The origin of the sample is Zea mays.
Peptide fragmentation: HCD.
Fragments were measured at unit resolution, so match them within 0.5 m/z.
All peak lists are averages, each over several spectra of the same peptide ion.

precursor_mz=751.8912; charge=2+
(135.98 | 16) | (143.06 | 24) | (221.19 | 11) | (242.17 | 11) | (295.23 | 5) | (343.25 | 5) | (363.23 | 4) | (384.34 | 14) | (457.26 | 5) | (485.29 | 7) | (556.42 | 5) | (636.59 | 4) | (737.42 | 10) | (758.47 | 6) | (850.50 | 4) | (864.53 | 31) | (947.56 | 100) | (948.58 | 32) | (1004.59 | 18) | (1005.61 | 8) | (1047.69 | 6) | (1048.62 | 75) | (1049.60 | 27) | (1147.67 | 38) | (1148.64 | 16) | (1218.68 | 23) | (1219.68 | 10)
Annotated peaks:
135.98  Imm-Y
143.06  b2
295.23  y2-NH3
556.42  b7
636.59  y11-H2O++
737.42  y5
850.50  y6
947.56  y7
948.58  y7 isotope
1048.62  y8
1049.60  y8 isotope
1147.67  y9
1148.64  y9 isotope
1218.68  y10
1219.68  y10 isotope
First choice: AAAAAVTPIDYFHR
ID confidence: high, 99%
Mods: none | Monoisotopic mass: 1501.7678 Da | Matched intensity: 75% | Order taken from the database: D10-R14